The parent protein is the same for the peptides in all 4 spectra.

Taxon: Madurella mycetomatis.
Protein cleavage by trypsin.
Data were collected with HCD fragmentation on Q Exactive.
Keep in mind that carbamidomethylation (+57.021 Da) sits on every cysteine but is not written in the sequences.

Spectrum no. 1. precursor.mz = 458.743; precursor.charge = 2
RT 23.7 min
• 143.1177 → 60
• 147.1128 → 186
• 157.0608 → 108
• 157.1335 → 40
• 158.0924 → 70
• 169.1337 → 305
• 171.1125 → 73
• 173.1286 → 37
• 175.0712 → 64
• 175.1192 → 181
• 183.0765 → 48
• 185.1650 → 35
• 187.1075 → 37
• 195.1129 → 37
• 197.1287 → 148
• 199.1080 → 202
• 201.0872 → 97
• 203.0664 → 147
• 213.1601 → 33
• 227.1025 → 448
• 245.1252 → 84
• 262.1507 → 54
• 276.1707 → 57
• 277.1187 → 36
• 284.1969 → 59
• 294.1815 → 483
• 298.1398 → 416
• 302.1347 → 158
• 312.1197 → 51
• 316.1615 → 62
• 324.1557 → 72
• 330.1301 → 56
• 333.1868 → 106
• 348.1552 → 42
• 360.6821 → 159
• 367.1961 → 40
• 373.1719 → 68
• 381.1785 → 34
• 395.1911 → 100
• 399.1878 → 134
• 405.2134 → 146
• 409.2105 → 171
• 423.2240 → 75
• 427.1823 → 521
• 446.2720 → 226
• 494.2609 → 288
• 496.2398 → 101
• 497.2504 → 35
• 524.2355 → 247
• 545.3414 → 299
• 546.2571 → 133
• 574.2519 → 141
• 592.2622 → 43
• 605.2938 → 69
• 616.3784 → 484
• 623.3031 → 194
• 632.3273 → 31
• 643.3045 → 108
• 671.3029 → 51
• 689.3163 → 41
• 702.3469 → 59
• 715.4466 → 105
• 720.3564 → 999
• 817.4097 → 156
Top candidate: VPPEAEFK
Estimated confidence: 0.99
Fragment annotation: y1 147.1128, a2 169.1337, b2 197.1287, b3-H2O 276.1707, b3 294.1815, int. PEA 298.1398, int. EAE-H2O 312.1197, int. PPE 324.1557, int. EAE 330.1301, int. AEF 348.1552, y6^2 360.6821, int. PPEA 395.1911, b4-H2O 405.2134, y7^2 409.2105, b4 423.2240, int. PEAE 427.1823, b5 494.2609, int. PPEAE 524.2355, int. PEAEF 574.2519, b6-H2O 605.2938, b6 623.3031, int. PPEAEF 671.3029, y6-H2O 702.3469, y6 720.3564, y7 817.4097

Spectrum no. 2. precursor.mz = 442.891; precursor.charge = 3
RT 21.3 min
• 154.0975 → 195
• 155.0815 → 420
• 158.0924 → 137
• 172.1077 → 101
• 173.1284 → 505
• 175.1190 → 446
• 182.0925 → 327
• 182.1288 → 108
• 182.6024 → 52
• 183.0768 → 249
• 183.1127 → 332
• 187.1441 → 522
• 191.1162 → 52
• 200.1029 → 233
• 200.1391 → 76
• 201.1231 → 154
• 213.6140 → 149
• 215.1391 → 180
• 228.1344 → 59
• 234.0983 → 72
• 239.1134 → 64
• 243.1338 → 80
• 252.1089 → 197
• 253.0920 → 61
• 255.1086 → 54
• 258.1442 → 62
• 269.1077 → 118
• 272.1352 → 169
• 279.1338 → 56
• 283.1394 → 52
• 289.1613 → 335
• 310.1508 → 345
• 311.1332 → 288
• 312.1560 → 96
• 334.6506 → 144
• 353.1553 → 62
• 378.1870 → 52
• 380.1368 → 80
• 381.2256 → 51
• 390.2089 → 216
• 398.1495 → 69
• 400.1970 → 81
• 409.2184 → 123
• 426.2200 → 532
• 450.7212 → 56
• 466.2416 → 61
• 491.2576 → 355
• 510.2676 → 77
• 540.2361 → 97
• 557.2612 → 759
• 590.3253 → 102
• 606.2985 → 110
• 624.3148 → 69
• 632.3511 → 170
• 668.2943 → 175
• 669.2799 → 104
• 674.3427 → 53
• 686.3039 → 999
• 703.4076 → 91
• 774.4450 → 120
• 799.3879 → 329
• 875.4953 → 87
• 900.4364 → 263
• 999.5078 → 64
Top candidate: QAQVTLEMHNR
Estimated confidence: 0.99
Fragment annotation: y1-NH3 158.0924, a2 172.1077, int. VT-CO 173.1284, y1 175.1190, b2-H2O 182.0925, b2-NH3 183.0768, int. VT-H2O 183.1127, int. TL-CO 187.1441, b2 200.1029, int. QV-CO 200.1391, int. VT 201.1231, y3^2 213.6140, int. TL 215.1391, int. QV 228.1344, int. LE 243.1338, int. HN 252.1089, int. MH 269.1077, y2-NH3 272.1352, y4^2 279.1338, y2 289.1613, b3-H2O 310.1508, b3-NH3 311.1332, y5-H2O^2 334.6506, int. EMH-H2O 380.1368, int. EMH 398.1495, y6^2 400.1970, b4-H2O 409.2184, y3 426.2200, y7^2 450.7212, b5-H2O 510.2676, y4-NH3 540.2361, y4 557.2612, y5-H2O 668.2943, y5-NH3 669.2799, y5 686.3039, y6 799.3879, y7 900.4364, y8 999.5078

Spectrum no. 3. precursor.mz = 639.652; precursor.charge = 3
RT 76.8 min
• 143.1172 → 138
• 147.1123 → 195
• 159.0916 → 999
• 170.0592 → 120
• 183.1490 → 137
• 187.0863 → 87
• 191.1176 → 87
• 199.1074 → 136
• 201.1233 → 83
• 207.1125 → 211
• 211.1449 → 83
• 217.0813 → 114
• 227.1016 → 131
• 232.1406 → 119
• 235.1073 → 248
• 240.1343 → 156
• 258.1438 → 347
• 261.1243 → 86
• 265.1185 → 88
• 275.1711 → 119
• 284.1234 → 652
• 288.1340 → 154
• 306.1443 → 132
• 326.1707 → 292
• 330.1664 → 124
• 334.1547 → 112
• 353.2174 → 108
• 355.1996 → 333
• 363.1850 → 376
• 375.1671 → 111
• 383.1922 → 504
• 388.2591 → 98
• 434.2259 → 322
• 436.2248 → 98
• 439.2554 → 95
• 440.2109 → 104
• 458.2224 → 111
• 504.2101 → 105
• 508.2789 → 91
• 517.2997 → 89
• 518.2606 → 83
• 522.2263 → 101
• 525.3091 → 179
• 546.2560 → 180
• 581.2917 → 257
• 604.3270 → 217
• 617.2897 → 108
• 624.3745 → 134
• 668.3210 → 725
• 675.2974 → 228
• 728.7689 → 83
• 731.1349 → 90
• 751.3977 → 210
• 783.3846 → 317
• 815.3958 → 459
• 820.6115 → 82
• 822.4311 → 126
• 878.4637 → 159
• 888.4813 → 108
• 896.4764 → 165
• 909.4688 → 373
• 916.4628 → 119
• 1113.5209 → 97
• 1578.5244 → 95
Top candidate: KLPADVYEWFSFASEK
Estimated confidence: 0.99
Fragment annotation: y1 147.1123, immonium W 159.0916, y2-H2O 258.1438, int. PAD 284.1234, int. SFA-H2O 288.1340, int. SFA 306.1443, y3 363.1850, int. PADV 383.1922, y4 434.2259, b5-NH3 508.2789, b5 525.3091, int. PADVY 546.2560, y5 581.2917, b6 624.3745, y6 668.3210, int. PADVYE 675.2974, y7 815.3958, a8 888.4813, b8 916.4628

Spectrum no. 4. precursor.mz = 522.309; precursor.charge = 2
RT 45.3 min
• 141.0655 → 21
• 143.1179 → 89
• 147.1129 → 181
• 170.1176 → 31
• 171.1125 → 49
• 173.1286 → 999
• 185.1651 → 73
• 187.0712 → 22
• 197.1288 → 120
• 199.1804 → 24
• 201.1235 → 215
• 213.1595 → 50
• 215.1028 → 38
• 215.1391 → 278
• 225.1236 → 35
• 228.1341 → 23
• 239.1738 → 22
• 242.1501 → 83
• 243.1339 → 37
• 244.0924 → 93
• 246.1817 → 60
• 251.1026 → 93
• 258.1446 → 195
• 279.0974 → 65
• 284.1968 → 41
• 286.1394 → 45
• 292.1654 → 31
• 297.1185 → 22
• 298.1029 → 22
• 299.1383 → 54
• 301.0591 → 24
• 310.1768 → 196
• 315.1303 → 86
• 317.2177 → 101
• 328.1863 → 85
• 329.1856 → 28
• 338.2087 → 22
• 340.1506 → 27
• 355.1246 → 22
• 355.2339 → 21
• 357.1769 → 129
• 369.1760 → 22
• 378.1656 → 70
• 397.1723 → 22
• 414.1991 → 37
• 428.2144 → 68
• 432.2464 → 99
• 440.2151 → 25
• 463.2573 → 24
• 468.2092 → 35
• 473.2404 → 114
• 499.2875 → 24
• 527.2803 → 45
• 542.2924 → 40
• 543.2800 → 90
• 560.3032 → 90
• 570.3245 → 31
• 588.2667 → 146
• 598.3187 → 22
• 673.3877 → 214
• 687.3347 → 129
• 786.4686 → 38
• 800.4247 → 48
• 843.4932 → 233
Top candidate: SLGLLQDAVK
Estimated confidence: 0.99
Fragment annotation: int. LG-CO 143.1179, y1 147.1129, int. LG 171.1125, a2 173.1286, int. DA 187.0712, b2 201.1235, int. LQ 242.1501, int. QD 244.0924, y2 246.1817, b3 258.1446, int. LGL 284.1968, int. DAV 286.1394, int. QDA 315.1303, y3 317.2177, int. LLQ 355.2339, int. LQD 357.1769, int. QDAV 414.1991, int. LQDA 428.2144, y4 432.2464, y5-H2O 542.2924, y5-NH3 543.2800, y5 560.3032, y6 673.3877, y7 786.4686, y8 843.4932

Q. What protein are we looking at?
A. 5-methyltetrahydropteroyltriglutamate--homocysteine S-methyltransferase (MMYC01_210175, A0A175VRB1).

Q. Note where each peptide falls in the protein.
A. SLGLLQDAVK (309-318), KLPADVYEWFSFASEK (345-360), QAQVTLEMHNR (406-416), VPPEAEFK (709-716).

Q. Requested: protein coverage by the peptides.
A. 6%, that is 45 of 768 residues.